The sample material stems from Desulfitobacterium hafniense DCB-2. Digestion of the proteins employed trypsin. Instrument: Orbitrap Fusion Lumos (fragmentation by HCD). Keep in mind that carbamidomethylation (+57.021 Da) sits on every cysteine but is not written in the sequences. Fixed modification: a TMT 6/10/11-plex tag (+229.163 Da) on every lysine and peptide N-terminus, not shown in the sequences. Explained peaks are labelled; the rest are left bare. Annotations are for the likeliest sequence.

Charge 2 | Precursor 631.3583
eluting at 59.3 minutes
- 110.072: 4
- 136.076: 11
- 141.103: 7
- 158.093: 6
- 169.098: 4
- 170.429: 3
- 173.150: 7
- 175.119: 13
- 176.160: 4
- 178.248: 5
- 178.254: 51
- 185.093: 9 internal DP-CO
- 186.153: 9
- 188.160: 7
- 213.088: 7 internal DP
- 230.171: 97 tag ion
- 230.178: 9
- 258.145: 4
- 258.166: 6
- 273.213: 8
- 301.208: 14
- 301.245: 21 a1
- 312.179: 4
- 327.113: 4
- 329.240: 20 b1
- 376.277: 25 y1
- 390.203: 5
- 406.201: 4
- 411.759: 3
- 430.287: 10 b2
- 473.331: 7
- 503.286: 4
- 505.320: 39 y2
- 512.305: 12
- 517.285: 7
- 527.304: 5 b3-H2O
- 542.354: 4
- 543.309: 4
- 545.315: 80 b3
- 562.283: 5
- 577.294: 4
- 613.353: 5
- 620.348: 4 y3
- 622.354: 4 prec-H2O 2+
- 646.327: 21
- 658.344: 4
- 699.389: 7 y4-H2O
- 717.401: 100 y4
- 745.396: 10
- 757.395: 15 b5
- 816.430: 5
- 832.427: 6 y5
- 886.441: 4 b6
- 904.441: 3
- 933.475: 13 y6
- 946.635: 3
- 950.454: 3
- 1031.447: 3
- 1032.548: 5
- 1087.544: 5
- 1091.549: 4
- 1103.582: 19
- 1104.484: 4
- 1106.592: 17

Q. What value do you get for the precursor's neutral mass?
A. A neutral mass of 1260.702 Da follows from (m/z − 1.00728) × 2.

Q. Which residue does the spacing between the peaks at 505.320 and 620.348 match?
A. Peak-to-peak difference 115.028; matches aspartate (D), residue mass 115.027.

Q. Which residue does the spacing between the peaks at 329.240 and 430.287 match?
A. The difference is 101.047, which corresponds to threonine (T), residue mass 101.048.

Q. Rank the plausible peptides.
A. VTDPDEK
Probability: 99%

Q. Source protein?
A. histidine kinase (Dhaf_0916, B8FY92), residues 407 to 413.

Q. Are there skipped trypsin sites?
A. Missed cleavages: none.

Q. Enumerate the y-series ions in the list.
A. y1, y2, y3, y4, y5 and y6.